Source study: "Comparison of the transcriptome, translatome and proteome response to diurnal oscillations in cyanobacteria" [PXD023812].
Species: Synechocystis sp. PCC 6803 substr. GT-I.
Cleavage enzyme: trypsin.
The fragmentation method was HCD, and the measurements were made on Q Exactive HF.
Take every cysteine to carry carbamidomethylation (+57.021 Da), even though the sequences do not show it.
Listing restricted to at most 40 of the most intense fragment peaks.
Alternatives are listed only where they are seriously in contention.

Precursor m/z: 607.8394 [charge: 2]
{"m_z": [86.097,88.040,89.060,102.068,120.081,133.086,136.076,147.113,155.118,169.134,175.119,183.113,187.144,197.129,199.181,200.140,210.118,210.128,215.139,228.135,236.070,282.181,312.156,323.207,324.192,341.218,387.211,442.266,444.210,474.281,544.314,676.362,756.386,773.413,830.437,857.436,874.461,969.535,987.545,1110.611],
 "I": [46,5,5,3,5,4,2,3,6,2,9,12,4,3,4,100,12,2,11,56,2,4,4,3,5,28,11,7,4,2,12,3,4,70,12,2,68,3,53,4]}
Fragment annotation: 175.119 (y1 +R); 474.281 (y3 +LW); 676.362 (y5 +MA); 773.413 (y6 +P); 387.211 (y6^2); 874.461 (y7 +T); 987.545 (y8 +I); 228.135 (b2 +NL); 341.218 (b3 +I); 442.266 (b4 +T); 756.386 (y6-NH3); 857.436 (y7-NH3); 969.535 (y8-H2O); 323.207 (b3-H2O); 324.192 (b3-NH3); 200.140 (a2); 187.144 (internal IT-CO); 197.129 (internal IT-H2O); 215.139 (internal IT); 86.097 (L/I immonium)
Possible peptides: {"NLITPMALWR": 0.99}
PTMs: none | Molecular formula: C56H91N15O13S | Mass error: +0.1 ppm | Matched intensity: 82% | Bonds covered: 6 of 9 | Protein: Probable dihydroorotase-like protein (pyrC', P72934) | Residues: 374-383 | Neutral mass: 1213.664 Da | Order not fixed by the main ion series: N1-L2, M6-A7, L8-W9